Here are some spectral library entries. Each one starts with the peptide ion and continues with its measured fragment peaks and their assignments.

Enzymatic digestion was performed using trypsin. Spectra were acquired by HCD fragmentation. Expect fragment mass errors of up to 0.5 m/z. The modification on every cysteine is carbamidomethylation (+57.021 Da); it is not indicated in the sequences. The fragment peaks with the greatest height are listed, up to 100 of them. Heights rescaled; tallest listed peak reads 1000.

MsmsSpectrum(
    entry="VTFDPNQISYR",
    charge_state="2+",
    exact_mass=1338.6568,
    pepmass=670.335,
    msms=[(120.16,236,"F immonium"),(128.07,134),(129.17,97),(130.16,100),(136.12,70,"Y immonium"),(155.11,119),(167.17,79),(173.22,184,"a(2)+"),(175.21,118,"y(1)+"),(183.08,199),(193.25,112),(199.27,255),(201.20,321,"b(2)+"),(211.21,75),(217.16,66),(218.17,68),(221.20,150),(227.20,242),(228.22,92),(235.11,69),(240.29,89),(243.15,90),(245.20,65),(246.16,69),(249.04,86),(282.15,69),(290.04,66),(298.15,140),(299.15,73),(330.28,90,"b(3)-H2O+"),(338.29,74,"y(2)+"),(339.22,72),(340.26,91),(343.21,107),(364.11,88),(365.15,211),(375.25,69),(381.23,187),(395.59,85),(399.12,95),(425.35,176,"y(3)+"),(431.05,70),(438.20,77),(439.41,363,"y(7)++"),(440.46,154),(443.35,267),(447.62,84),(464.37,76),(470.22,65),(483.01,76),(495.34,67),(499.32,85),(506.38,121),(515.52,123),(525.39,175),(528.45,67),(537.47,664),(538.50,272),(556.54,86),(557.39,69),(582.24,75),(587.15,103),(611.55,82),(624.19,71),(635.01,115),(636.41,78),(653.57,123),(654.37,80),(661.62,143,"precursor-H2O++"),(662.44,131),(666.17,185),(667.48,93),(684.51,150),(730.55,69),(740.47,68),(767.48,70),(770.51,68),(779.54,73),(780.57,187,"y(6)+"),(785.61,238),(807.35,81),(818.58,89),(842.17,69),(877.63,1000,"y(7)+"),(878.67,457,"y(7)+ M+1"),(879.59,116),(881.68,66),(885.72,67),(914.56,70),(972.66,121),(975.47,83),(992.73,248,"y(8)+"),(993.60,177,"y(8)+ M+1"),(1042.62,116),(1043.61,68),(1082.59,101),(1113.71,218),(1114.73,126),(1139.71,204,"y(9)+"),(1140.77,204)]
)
Certainty: near certain

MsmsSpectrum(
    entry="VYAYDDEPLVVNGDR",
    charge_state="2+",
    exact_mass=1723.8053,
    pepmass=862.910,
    msms=[(175.21,406,"y(1)+"),(178.10,171),(181.18,95),(185.13,137),(187.36,190),(216.18,131),(223.34,97),(226.16,111),(235.34,581,"a(2)+"),(242.16,96),(263.32,125,"b(2)+"),(271.28,166),(296.00,129),(325.44,107),(329.41,130),(331.32,224),(334.32,583,"b(3)+"),(347.35,213,"y(3)+"),(359.35,142),(360.13,169),(371.10,107),(372.08,108),(373.11,96),(387.33,101),(430.36,130),(447.29,153),(448.33,134),(450.14,145),(457.32,134),(461.40,245,"y(4)+"),(463.48,204),(470.30,139),(475.12,160),(483.61,300),(485.34,137),(491.32,143),(492.41,113),(537.48,105),(549.28,251),(557.38,218),(560.30,251,"y(5)+"),(567.44,110),(578.17,125),(584.66,170),(594.23,233,"b(5)-H2O+"),(614.65,177),(622.43,107),(631.22,108),(636.36,109),(640.48,106),(642.04,173),(658.37,132),(659.43,176,"y(6)+"),(696.80,146),(702.42,111),(717.86,99),(720.68,135),(731.38,118),(733.87,163),(747.42,167),(750.48,136),(753.50,117),(765.29,143),(772.49,353,"y(7)+"),(791.46,230),(810.03,190),(811.58,108),(819.26,195),(822.34,120),(846.44,134),(855.18,327),(856.30,171),(858.29,175),(869.61,1000,"y(8)+"),(870.63,173,"y(8)+ M+1"),(875.46,152),(894.69,116),(921.32,133),(933.49,121),(940.56,135),(980.77,95),(981.62,215),(995.11,217),(998.78,99,"y(9)+"),(1040.90,99),(1087.64,100),(1096.15,106),(1113.67,428,"y(10)+"),(1114.68,144,"y(10)+ M+1"),(1133.95,155),(1135.94,123),(1176.35,133),(1178.71,117),(1216.70,157),(1228.76,150,"y(11)+"),(1249.70,227),(1391.83,422,"y(12)+"),(1444.82,144,"y(13)-H2O+"),(1463.08,229),(1463.78,254)]
)
Certainty: near certain

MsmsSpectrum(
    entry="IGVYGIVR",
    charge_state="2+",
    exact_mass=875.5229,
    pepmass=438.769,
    msms=[(102.06,38),(120.15,78),(129.16,126),(130.21,38),(136.11,178,"Y immonium"),(143.19,56,"a(2)+"),(144.15,171),(147.21,63),(157.14,41),(158.04,49),(160.09,31),(171.19,325,"b(2)+"),(173.29,54),(175.15,263,"y(1)+"),(181.23,43),(182.06,82),(183.19,50),(185.18,60),(187.23,71),(197.21,46),(199.23,91),(200.21,29),(201.14,106),(204.13,32),(208.20,30),(218.16,28),(221.28,35),(225.31,77),(226.22,32),(227.24,38),(228.10,37),(229.16,43),(233.22,44),(234.09,42),(235.06,98),(239.03,46),(244.28,36),(248.22,30),(249.14,38),(257.10,70),(266.22,30),(270.18,79,"b(3)+"),(273.21,49),(274.14,44),(276.34,40),(289.32,73),(320.20,61),(322.08,40),(325.56,42),(334.06,34),(339.05,40),(341.11,41),(345.23,35),(347.23,51),(351.22,58),(355.30,37),(356.22,34),(358.23,45),(359.27,29),(362.25,30),(369.21,83,"y(3)-H2O+"),(375.35,38),(376.28,47),(377.03,37),(385.32,72),(387.19,48),(392.24,39),(402.24,96),(403.23,108),(405.28,36),(410.30,30),(419.24,49),(420.38,234),(421.20,131),(422.11,62),(425.33,30),(444.41,514,"y(4)+"),(462.19,73),(472.41,38),(477.71,38),(492.05,53),(511.17,29),(513.36,31),(515.24,40),(546.22,30),(572.37,37),(583.41,45),(590.35,63),(607.46,847,"y(5)+"),(608.37,97,"y(5)+ M+1"),(628.62,42),(648.47,66),(650.60,51),(678.44,43),(706.58,210,"y(6)+"),(707.49,36,"y(6)+ M+1"),(745.54,44),(746.44,44),(763.62,1000,"y(7)+"),(764.52,112,"y(7)+ M+1")]
)
Certainty: near certain

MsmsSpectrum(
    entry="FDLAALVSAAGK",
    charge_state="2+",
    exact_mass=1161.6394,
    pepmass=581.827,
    msms=[(109.23,163),(115.23,243),(116.21,166),(120.19,921),(136.20,168),(147.12,193,"y(1)+"),(156.12,177),(157.27,189),(158.07,187),(159.10,183),(167.08,235),(169.16,180),(181.17,165),(183.14,440),(185.13,340),(186.09,278),(187.31,341),(191.14,248),(195.11,359),(201.06,300),(204.06,267),(211.20,1000),(215.14,233),(217.13,192),(219.32,202),(221.09,332),(225.17,175),(232.11,159),(235.15,260,"a(2)+"),(239.19,253),(244.13,168),(247.25,184),(249.18,187),(251.06,195),(256.18,450),(262.15,214),(263.15,292,"b(2)+"),(271.22,243),(275.10,255),(279.15,182),(284.31,172),(293.14,240),(295.13,184),(298.25,194),(299.16,158),(300.35,371),(309.23,259),(315.08,166),(326.19,635),(331.24,213),(335.00,302),(336.70,185),(346.14,360),(348.47,293),(353.19,833),(367.31,207),(371.17,288),(376.27,199,"b(3)+"),(381.02,267),(394.25,184),(410.29,309),(412.43,293),(419.46,217),(429.26,244,"b(4)-H2O+"),(432.18,248),(433.36,407,"y(5)+"),(439.31,159),(446.44,167),(449.12,230),(466.43,192),(467.66,258),(471.23,261),(480.45,205),(488.34,405),(500.84,233),(502.34,228),(519.15,167),(523.26,158),(527.42,166),(528.24,379),(532.47,823,"y(6)+"),(533.29,340,"y(6)+ M+1"),(535.15,195),(540.65,244),(546.39,625),(563.49,676),(564.48,865),(569.47,250),(585.51,192),(631.63,175),(645.50,212,"y(7)+"),(709.51,266),(716.55,323,"y(8)+"),(717.73,231),(734.56,319),(787.52,478,"y(9)+"),(900.73,191,"y(10)+"),(929.59,162),(930.76,158),(1023.56,179)]
)
Certainty: near certain